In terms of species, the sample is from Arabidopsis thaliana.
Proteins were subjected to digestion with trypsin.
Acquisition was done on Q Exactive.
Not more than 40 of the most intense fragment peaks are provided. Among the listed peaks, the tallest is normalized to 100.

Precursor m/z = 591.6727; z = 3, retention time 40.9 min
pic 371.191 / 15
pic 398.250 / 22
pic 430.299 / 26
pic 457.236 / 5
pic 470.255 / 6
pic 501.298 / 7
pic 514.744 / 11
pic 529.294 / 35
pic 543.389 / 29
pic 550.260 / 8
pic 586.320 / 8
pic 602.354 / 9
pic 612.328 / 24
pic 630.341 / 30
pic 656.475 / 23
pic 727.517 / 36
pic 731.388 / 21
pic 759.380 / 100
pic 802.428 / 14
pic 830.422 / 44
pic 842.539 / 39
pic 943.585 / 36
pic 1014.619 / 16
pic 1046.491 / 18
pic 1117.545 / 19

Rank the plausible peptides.
  RGIAMTEATDALIGLIK | 99%

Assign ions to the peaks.
430.30: y4, 543.39: y5, 656.48: y6, 727.52: y7, 842.54: y8, 943.59: y9, 1014.62: y10, 398.25: b4, 529.29: b5, 630.34: b6, 759.38: b7, 830.42: b8, 1046.49: b10, 1117.55: b11, 612.33: b6-H2O, 371.19: b7-H2O²⁺, 457.24: b9-H2O²⁺, 514.74: b10-H2O²⁺, 550.26: b11-H2O²⁺, 501.30: a5, 731.39: a7, 802.43: a8